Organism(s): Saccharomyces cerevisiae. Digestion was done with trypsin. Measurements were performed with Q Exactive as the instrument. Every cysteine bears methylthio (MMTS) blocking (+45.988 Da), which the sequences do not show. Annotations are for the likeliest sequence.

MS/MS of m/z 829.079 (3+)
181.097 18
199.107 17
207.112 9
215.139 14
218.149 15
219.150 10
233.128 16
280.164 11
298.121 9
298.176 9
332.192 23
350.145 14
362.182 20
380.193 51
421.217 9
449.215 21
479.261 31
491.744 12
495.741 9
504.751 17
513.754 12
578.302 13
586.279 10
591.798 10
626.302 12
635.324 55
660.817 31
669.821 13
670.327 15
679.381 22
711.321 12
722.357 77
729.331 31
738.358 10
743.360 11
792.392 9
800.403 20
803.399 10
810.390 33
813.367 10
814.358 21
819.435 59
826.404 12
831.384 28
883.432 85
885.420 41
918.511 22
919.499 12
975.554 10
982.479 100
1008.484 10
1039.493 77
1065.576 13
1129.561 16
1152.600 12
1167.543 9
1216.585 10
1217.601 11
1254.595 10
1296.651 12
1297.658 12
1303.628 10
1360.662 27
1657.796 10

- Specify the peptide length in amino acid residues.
  Its length is 23 residues.

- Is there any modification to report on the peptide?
  Yes. Modification(s): oxidation on M17.

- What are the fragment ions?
  181.10 (internal PT-H2O) | 199.11 (internal PT) | 215.14 (a2) | 218.15 (y2) | 280.16 (internal VPT-H2O) | 298.18 (internal VPT) | 332.19 (y3) | 350.15 (internal HPD) | 362.18 (b3-H2O) | 380.19 (b3) | 449.22 (internal PDHV) | 479.26 (y4) | 504.75 (b9-H2O++) | 513.75 (b9++) | 591.80 (b11++) | 626.30 (b12-H2O++) | 635.32 (b12++) | 669.82 (b13-H2O++) | 670.33 (b13-H2O++ isotope) | 679.38 (y6) | 711.32 (b6-H2O) | 729.33 (b6) | 743.36 (b14-H2O++) | 810.39 (b7-H2O) | 819.44 (y8-CH4SO) | 826.40 (y7) | 883.43 (y8) | 1008.48 (b9-H2O) | 1065.58 (y10-CH4SO) | 1129.56 (y10) | 1152.60 (y11-CH4SO) | 1216.59 (y11) | 1296.65 (y13-CH4SO) | 1297.66 (y13-CH4SO isotope) | 1303.63 (y12) | 1360.66 (y13) | 1657.80 (y16)

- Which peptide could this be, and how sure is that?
  ELHPDHVPTVGSSFVGM(+15.99)SLFNAK
Probability: 0.99

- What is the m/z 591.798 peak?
  The ion observed at m/z 591.798 is b11++. It represents the first 11 residues (ELHPDHVPTVG), charge 2+.

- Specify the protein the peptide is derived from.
  Squalene epoxidase ERG1 (ERG1, P32476), residues 218 to 240.

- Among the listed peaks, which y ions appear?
  y2, y3, y4, y6, y7, y8, y10, y11, y12, y13 and y16.